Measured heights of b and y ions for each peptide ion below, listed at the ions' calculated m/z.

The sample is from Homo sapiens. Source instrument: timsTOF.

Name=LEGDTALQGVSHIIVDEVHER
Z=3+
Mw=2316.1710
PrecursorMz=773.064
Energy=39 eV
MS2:
ion 243.134: 77 = b(2)+
ion 304.162: 51 = y(2)+
ion 415.182: 14 = b(4)+
ion 516.230: 27 = b(5)+
ion 587.267: 30 = b(6)+
ion 667.347: 50 = y(11)++
ion 669.331: 29 = y(5)+
ion 700.351: 14 = b(7)+
ion 716.881: 37 = y(12)++
ion 784.358: 57 = y(6)+
ion 809.421: 100 = y(14)++
ion 901.481: 50 = y(16)++
ion 996.511: 34 = y(8)+
ion 1009.519: 60 = y(18)++
ion 1038.029: 58 = y(19)++
ion 1102.551: 21 = y(20)++
ion 1109.595: 21 = y(9)+
ion 1246.654: 27 = y(10)+
$$$$

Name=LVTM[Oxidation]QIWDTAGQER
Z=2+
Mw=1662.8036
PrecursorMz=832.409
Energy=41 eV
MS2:
ion 432.220: 48 = y(3)+
ion 461.243: 72 = b(4)+
ion 489.242: 42 = y(4)+
ion 560.279: 45 = y(5)+
ion 589.301: 25 = b(5)+
ion 661.326: 71 = y(6)+
ion 702.385: 57 = b(6)+
ion 776.353: 25 = y(7)+
ion 888.465: 8 = b(7)+
ion 962.433: 100 = y(8)+
ion 1075.517: 60 = y(9)+
ion 1203.575: 61 = y(10)+
ion 1350.611: 7 = y(11)+
ion 1451.658: 36 = y(12)+
$$$$

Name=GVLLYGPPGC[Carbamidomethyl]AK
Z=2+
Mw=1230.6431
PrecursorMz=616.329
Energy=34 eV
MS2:
ion 270.181: 100 = b(3)+
ion 435.202: 96 = y(4)+
ion 532.255: 50 = y(5)+
ion 629.308: 64 = y(6)+
ion 686.329: 100 = y(7)+
ion 700.403: 55 = b(7)+
ion 849.392: 93 = y(8)+
ion 854.477: 38 = b(9)+
ion 962.476: 59 = y(9)+
ion 1075.560: 38 = y(10)+
$$$$

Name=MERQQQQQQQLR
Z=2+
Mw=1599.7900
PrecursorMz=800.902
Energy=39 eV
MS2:
ion 544.320: 51 = y(4)+
ion 545.250: 21 = b(4)+
ion 672.379: 30 = y(5)+
ion 673.309: 45 = b(5)+
ion 800.437: 100 = y(6)+
ion 801.367: 75 = b(6)+
ion 928.496: 82 = y(7)+
ion 929.426: 48 = b(7)+
ion 1056.554: 86 = y(8)+
$$$$

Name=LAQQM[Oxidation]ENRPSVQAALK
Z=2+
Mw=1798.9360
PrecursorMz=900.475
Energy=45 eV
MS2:
ion 313.187: 84 = b(3)+
ion 331.234: 64 = y(3)+
ion 402.271: 12 = y(4)+
ion 441.246: 27 = b(4)+
ion 716.430: 86 = y(7)+
ion 813.483: 100 = y(8)+
ion 969.584: 51 = y(9)+
ion 987.468: 46 = b(8)+
$$$$

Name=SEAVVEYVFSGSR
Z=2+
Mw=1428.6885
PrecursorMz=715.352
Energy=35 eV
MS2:
ion 217.082: 12 = b(2)+
ion 288.119: 80 = b(3)+
ion 319.172: 26 = y(3)+
ion 387.187: 100 = b(4)+
ion 406.204: 25 = y(4)+
ion 486.256: 28 = b(5)+
ion 553.273: 28 = y(5)+
ion 615.298: 21 = b(6)+
ion 652.341: 54 = y(6)+
ion 778.362: 15 = b(7)+
ion 815.405: 66 = y(7)+
ion 877.430: 10 = b(8)+
ion 944.447: 100 = y(8)+
ion 1024.499: 5 = b(9)+
ion 1043.516: 51 = y(9)+
ion 1111.531: 21 = b(10)+
ion 1142.584: 6 = y(10)+
ion 1213.621: 12 = y(11)+
$$$$

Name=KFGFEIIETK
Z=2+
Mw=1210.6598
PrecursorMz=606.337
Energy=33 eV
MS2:
ion 248.160: 60 = y(2)+
ion 276.171: 49 = b(2)+
ion 377.203: 9 = y(3)+
ion 490.287: 77 = y(4)+
ion 603.371: 73 = y(5)+
ion 609.303: 53 = b(5)+
ion 722.387: 73 = b(6)+
ion 732.414: 48 = y(6)+
ion 835.471: 82 = b(7)+
ion 879.482: 72 = y(7)+
ion 936.504: 100 = y(8)+
ion 964.514: 70 = b(8)+
ion 1083.572: 37 = y(9)+
$$$$